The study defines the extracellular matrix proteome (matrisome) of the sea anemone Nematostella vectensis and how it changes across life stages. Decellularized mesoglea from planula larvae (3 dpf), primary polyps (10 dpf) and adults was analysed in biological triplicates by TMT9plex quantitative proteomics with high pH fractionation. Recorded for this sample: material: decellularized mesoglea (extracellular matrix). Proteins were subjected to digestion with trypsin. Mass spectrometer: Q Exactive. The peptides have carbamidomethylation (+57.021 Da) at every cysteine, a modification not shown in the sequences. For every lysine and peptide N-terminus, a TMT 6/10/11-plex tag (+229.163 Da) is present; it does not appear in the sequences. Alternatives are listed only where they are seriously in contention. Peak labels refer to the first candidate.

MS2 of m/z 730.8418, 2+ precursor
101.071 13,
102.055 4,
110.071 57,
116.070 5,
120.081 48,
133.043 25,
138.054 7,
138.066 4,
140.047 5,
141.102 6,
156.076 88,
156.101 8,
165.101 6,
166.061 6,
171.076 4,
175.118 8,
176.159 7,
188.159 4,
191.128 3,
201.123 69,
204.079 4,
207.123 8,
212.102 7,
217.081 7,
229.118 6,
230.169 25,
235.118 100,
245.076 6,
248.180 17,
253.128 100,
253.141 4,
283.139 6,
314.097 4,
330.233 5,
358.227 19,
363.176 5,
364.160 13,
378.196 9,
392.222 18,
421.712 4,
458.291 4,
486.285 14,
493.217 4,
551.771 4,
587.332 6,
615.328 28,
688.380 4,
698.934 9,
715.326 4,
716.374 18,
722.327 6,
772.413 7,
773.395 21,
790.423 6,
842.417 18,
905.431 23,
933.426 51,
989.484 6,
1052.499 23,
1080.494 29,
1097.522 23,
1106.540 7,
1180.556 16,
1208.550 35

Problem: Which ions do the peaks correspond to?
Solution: imm Q = 101.071 | imm E = 102.055 | imm H = 110.071 | imm F = 120.081 | imm C(cam) = 133.043 | y1-H2O = 138.066 | y1 = 156.076 | whole tag = 230.169 | y2-H2O = 235.118 | y2 = 253.128 | a1 = 330.233 | b1 = 358.227 | y3-H2O = 363.176 | y3-NH3 = 364.160 | a2 = 458.291 | b2 = 486.285 | a3 = 587.332 | b3 = 615.328 | a4 = 688.380 | b4 = 716.374 | parent-NH3^2 = 722.327 | b5 = 773.395 | a6 = 905.431 | b6 = 933.426 | a7 = 1052.499 | b7 = 1080.494 | a8 = 1180.556 | b8 = 1208.550

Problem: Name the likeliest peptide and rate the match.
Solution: QQETGCFQPH (confidence 99%)